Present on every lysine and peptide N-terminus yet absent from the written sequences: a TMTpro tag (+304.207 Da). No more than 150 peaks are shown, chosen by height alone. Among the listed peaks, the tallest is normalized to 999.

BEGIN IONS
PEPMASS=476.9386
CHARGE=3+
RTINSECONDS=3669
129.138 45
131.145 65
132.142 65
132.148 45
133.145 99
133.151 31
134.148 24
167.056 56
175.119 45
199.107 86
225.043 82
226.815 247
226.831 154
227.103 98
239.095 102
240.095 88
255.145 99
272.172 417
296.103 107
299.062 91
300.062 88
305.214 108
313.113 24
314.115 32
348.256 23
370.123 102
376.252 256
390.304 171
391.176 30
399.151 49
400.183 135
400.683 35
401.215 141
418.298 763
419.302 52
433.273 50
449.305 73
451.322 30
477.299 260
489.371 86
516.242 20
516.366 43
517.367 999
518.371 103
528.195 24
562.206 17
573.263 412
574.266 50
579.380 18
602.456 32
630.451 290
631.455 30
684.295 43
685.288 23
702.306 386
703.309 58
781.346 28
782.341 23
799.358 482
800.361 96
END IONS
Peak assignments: 175.119 y1 +R, 272.172 y2 +P, 401.215 y3 +E, 516.242 y4 +D, 573.263 y5 +G, 702.306 y6 +E, 799.358 y7 +P, 400.183 y7(2+), 418.298 b1 +I, 517.367 b2 +V, 630.451 b3 +L, 255.145 y2-NH3, 684.295 y6-H2O, 781.346 y7-H2O, 391.176 y7-H2O(2+), 390.304 a1, 489.371 a2, 602.456 a3, 199.107 int(PE-CO), 227.103 int(PE), 399.151 int(PEGD), 528.195 int(PEGDE), 305.214 intact tag, 129.138 tag reporter, 131.145 tag reporter, 132.142 tag reporter, 132.148 tag reporter, 133.145 tag reporter, 133.151 tag reporter, 134.148 tag reporter, 400.683 y7(2+) 13C, 419.302 b1 13C, 518.371 b2 13C, 574.266 y5 13C, 631.455 b3 13C, 703.309 y6 13C, 800.361 y7 13C
Interpretation: IVLPEGDEPR
Match confidence: confident
Lower-ranked matches: none
Calculated mass: 1427.7945 Da
Precursor error: -0.4 ppm
Explained intensity: 74%
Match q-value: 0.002
Measured neutral mass: 1427.794 Da

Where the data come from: The proteins underwent trypsin digestion. For these measurements the instrument was Orbitrap Fusion Lumos.